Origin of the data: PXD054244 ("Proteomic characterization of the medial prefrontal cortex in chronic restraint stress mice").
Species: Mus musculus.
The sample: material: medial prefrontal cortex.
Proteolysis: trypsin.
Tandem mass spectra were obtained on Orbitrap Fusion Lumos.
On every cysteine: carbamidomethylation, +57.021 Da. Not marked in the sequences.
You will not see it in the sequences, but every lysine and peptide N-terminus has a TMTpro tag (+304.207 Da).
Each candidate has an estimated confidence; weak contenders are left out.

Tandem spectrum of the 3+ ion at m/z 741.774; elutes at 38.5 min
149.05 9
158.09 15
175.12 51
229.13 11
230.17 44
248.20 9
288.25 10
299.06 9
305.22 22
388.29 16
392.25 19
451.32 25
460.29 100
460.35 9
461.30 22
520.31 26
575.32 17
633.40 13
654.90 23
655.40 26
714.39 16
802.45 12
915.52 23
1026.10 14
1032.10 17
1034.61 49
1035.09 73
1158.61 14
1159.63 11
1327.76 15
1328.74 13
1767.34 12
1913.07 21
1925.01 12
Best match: SQIKNEINIDTLAR (99%)
Molecular formula: C84[13C]14H169N23[15N]4O30
Matched intensity: 48%
Bonds covered: 9 of 13
Protein match: ER membrane protein complex subunit 1 (Emc1, Q8C7X2)
Protein's organism: Mus musculus
Stretches of unproven order: N5-E6, N8-I9, T11-A13
Labelled peaks: y1-NH3 (158.09), y1 (175.12), y2-NH3 (229.13), tag ion (305.22), b1 (392.25), y4 (460.29), b2 (520.31), y5 (575.32), b3 (633.40), b6++ (654.90), b6++ iso1 (655.40), y7 (802.45), y8 (915.52), y10 (1158.61)